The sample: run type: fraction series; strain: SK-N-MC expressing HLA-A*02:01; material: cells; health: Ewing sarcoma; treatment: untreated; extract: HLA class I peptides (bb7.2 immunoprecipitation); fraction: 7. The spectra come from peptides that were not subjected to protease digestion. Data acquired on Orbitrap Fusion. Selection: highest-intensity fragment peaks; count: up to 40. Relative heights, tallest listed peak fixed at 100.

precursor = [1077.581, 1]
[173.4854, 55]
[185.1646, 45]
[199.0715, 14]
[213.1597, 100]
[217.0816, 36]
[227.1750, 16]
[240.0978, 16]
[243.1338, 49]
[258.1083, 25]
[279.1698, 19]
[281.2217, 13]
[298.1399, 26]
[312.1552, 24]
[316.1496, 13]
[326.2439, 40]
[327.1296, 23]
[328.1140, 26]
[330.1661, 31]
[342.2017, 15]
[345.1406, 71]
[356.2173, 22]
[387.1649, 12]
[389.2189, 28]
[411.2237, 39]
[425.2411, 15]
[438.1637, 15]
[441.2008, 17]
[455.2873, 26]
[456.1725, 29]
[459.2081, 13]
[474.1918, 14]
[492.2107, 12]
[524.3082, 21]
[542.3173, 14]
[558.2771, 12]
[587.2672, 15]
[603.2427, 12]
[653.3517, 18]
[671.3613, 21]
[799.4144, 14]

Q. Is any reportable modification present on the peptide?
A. No reportable modification.

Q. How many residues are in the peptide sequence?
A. It has 9 residues.

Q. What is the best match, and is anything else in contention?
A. VLLESEQFL (confidence 99%)

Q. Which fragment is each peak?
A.
| m/z | ion |
|---|---|
| 279.1698 | y2 |
| 213.1597 | b2 |
| 326.2439 | b3 |
| 455.2873 | b4 |
| 542.3173 | b5 |
| 671.3613 | b6 |
| 799.4144 | b7 |
| 389.2189 | y3-H2O |
| 524.3082 | b5-H2O |
| 653.3517 | b6-H2O |
| 185.1646 | a2 |
| 312.1552 | internal LES-H2O |
| 327.1296 | internal SEQ-H2O |
| 330.1661 | internal LES |
| 345.1406 | internal SEQ |
| 356.2173 | internal LLE |
| 459.2081 | internal LESE |
| 492.2107 | internal SEQF |

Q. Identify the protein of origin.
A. Signal recognition particle 14 kDa protein (SRP14, P37108), residues 2 to 10.